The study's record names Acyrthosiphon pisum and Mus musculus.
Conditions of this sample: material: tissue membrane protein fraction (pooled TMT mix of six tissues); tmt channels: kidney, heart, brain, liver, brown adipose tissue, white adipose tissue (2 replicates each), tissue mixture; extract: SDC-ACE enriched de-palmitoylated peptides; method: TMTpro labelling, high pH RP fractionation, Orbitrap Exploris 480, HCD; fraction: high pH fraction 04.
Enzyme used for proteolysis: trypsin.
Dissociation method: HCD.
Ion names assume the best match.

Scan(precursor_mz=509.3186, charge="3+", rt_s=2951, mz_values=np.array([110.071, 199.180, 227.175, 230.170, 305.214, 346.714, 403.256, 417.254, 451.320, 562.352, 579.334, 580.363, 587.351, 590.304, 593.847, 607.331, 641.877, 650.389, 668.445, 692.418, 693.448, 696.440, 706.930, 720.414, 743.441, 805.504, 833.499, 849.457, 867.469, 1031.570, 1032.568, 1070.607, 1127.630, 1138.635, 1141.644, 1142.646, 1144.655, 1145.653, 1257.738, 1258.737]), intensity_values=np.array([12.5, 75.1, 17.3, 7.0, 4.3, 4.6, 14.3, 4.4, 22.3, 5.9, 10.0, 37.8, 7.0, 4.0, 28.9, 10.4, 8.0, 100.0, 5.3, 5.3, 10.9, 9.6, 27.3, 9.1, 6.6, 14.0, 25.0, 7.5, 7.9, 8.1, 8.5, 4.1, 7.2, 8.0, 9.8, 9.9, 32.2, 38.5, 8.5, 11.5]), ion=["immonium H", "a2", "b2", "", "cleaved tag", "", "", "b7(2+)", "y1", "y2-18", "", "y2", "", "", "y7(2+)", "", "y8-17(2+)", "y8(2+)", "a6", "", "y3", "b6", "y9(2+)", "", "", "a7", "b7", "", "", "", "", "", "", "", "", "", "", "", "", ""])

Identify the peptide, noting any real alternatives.
1. LIIAREHIEK(+304.21) | almost certain

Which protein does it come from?
Medium-chain specific acyl-CoA dehydrogenase, mitochondrial (Acadm, P45952, Mus musculus), residues 409 to 418.